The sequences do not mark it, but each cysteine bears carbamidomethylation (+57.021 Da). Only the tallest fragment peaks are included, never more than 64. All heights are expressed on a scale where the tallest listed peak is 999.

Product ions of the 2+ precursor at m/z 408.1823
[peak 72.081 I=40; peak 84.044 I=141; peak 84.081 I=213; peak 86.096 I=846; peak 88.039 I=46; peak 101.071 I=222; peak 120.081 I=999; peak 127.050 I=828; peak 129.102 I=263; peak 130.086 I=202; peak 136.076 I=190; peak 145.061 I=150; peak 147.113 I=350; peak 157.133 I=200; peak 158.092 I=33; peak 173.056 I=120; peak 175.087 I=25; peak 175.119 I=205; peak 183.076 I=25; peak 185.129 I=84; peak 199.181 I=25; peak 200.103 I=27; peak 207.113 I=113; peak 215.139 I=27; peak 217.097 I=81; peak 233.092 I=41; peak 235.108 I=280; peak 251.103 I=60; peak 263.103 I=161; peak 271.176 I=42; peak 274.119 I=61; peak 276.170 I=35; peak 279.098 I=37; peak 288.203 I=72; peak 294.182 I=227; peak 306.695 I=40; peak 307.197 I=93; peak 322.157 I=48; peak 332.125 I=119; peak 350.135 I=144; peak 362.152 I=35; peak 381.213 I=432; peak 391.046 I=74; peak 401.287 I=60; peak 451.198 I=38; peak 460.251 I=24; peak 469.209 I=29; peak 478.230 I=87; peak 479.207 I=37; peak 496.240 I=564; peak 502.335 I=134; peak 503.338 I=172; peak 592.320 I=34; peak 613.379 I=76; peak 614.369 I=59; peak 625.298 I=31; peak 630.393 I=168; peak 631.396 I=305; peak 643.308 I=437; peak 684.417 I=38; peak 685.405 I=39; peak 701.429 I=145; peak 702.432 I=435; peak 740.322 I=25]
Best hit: GDFDSFK
P(correct): 0.99
Close rivals: none close
Theoretical neutral mass: 814.3497 Da; Precursor error: +0.4 ppm; Intensity explained: 43%; Bonds covered: 5 of 6; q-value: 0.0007; Protein: Coenzyme Q-binding protein COQ10 START domain-containing protein (KIW84_071213, A0A9D4VIV4); Protein's organism: Pisum sativum; Precursor neutral mass: 814.350 Da
Annotation: 84.081 -> immonium K-NH3, 88.039 -> immonium D, 120.081 -> immonium F, 129.102 -> y1-H2O, 130.086 -> y1-NH3, 145.061 -> a2, 147.113 -> y1, 173.056 -> b2, 276.170 -> y2-H2O, 294.182 -> y2, 322.157 -> y5++, 332.125 -> int FDS-H2O, 350.135 -> int FDS, 381.213 -> y3, 478.230 -> y4-H2O, 496.240 -> y4, 625.298 -> y5-H2O, 643.308 -> y5, 740.322 -> y6-H2O
Probably mixed in: IAQTLLR/2 at m/z 407.76, with 175.119 -> y1, 185.129 -> b2, 288.203 -> y2, 401.287 -> y3, 502.335 -> y4, 630.393 -> y5, 701.429 -> y6

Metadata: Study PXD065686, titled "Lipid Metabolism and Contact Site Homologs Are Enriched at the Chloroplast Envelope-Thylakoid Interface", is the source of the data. The origin of the sample is Lathyrus oleraceus. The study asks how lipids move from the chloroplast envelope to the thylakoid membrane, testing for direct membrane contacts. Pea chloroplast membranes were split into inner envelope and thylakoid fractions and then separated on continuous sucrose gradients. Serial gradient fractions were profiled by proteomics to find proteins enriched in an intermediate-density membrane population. Sample details: material: chloroplast membrane fraction; extract: sucrose gradient membrane fraction, in-gel tryptic digest. The enzyme used for digestion was trypsin. The instrument in this experiment was Orbitrap Eclipse.